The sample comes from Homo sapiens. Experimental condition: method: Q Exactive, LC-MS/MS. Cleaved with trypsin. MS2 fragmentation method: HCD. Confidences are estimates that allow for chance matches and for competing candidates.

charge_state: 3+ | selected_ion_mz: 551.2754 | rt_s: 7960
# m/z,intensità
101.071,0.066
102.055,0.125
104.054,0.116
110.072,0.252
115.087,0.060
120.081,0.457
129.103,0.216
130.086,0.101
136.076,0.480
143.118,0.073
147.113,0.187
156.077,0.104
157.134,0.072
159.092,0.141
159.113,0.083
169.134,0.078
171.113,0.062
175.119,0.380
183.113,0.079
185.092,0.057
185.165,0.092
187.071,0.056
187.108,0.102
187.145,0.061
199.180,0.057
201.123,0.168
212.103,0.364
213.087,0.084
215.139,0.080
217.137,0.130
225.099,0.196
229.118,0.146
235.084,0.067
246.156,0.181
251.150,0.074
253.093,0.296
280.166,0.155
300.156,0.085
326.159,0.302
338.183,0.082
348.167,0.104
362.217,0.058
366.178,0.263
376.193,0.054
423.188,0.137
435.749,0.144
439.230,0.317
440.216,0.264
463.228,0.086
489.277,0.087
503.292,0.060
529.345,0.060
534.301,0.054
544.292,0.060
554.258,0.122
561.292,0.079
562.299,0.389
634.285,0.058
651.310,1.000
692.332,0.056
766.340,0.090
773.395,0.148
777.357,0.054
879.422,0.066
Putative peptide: N[Deamidated]HLPVPNLDPDTYR (confidence 0.99)
Modified residues: deamidation on N1 | Error: +2.5 ppm | Share of listed intensity explained: 61% | Protein: Sulfite oxidase, mitochondrial (SUOX, P51687) | Location: 218-231
Ions assigned: y5 651.310; Y immonium 136.076; b5 562.299; y1 175.119; internal-PN 212.103; y3 439.230; y5²⁺ 326.159; b2 253.093; y7²⁺ 440.216; b3 366.178; H immonium 110.072; a2 225.099; internal-LD-CO 201.123; b7 773.395; internal-LD 229.118; y4 554.258; b3-H2O 348.167; y6 766.340; b4 463.228; internal-DP 213.087; y2 338.183; internal-HL 251.150; b2-H2O 235.084; y7 879.422; b5-H2O 544.292; y5-NH3 634.285; internal-DP-CO 185.092; a5 534.301